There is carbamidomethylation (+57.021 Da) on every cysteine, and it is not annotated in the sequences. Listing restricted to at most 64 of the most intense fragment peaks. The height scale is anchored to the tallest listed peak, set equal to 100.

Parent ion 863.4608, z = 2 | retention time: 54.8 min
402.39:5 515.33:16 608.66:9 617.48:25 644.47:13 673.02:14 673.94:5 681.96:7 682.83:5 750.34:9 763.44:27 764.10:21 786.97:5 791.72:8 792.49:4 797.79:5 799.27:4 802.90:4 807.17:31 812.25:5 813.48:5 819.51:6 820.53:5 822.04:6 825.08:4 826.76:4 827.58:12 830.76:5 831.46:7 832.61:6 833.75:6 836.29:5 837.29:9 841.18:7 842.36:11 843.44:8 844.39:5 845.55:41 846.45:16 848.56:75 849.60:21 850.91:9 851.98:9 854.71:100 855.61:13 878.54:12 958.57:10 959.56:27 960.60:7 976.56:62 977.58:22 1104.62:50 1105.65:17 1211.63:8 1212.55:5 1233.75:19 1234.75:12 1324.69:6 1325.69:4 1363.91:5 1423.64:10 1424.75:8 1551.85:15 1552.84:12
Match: LSYEEKQGFEIVKR (prob. 99%)
Error: -1.6 ppm; Intensity explained: 71%; Bonds covered: 12 of 13; From protein: Chaperonin GroEL (groEL, P0C923); Neutral mass: 1724.907 Da; Residues the ladder does not order: G8-F9
Peak annotations:
402.39 y3
515.33 y4
617.48 y10 2+
644.47 y5
673.02 y11-H2O 2+
681.96 y11 2+
750.34 b6
763.44 y12 2+
807.17 y13 2+
831.46 y7-NH3
848.56 y7
849.60 y7 13C
854.71 p-H2O 2+
878.54 b7
958.57 y8-H2O
959.56 y8-NH3
960.60 y8-NH3 13C
976.56 y8
977.58 y8 13C
1104.62 y9
1105.65 y9 13C
1211.63 b10
1212.55 b10 13C
1233.75 y10
1234.75 y10 13C
1324.69 b11
1325.69 b11 13C
1423.64 b12
1424.75 b12 13C
1551.85 b13
1552.84 b13 13C

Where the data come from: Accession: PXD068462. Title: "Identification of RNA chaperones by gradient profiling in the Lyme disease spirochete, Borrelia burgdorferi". This one is from Borreliella burgdorferi. Experimental condition: run type: fraction series; strain: B31-5A4; material: cell lysate; medium: BSK-II medium; extract: glycerol gradient 10-40% fraction; fraction: fraction 7. For digestion, trypsin was used. Note that the data were acquired on LTQ Orbitrap Velos with CID fragmentation. MS2 resolution: low (0.5 m/z tolerance).